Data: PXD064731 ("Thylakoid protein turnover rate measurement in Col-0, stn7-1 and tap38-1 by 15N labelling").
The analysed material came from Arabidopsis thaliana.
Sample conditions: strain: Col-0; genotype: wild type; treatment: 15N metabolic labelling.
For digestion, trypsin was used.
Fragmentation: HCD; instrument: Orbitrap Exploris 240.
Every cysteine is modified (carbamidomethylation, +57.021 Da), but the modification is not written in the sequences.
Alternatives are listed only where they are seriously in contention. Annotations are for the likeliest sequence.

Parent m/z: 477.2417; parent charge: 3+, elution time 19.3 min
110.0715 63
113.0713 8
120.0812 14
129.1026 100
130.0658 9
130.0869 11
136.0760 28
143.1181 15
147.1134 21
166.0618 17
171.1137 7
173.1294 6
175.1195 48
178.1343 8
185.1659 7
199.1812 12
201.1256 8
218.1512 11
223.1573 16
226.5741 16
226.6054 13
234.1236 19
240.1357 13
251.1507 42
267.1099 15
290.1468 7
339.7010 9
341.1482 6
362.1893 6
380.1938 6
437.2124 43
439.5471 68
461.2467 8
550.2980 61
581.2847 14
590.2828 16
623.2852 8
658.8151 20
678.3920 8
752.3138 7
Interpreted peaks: 175.1195 y1, 290.1468 y2, 437.2124 y3, 550.2980 y4, 678.3920 y5, 339.7010 y5++, 461.2467 y7++, 590.2828 y9++, 658.8151 y10++, 439.5471 y10+++, 251.1507 b2, 380.1938 b3, 623.2852 b5, 752.3138 b6, 581.2847 y9-H2O++, 362.1893 b3-H2O, 223.1573 a2, 267.1099 int HE, 110.0715 imm(H), 120.0812 imm(F)
Candidate: LHEENEKLFDR
Match probability: 99%
Mods: none
Molecular formula: C62H96N18O21
Calculated monoisotopic mass: 1428.6997 Da
Precursor error: +2.5 ppm
Matched intensity: 59%
Observed mass: 1428.703 Da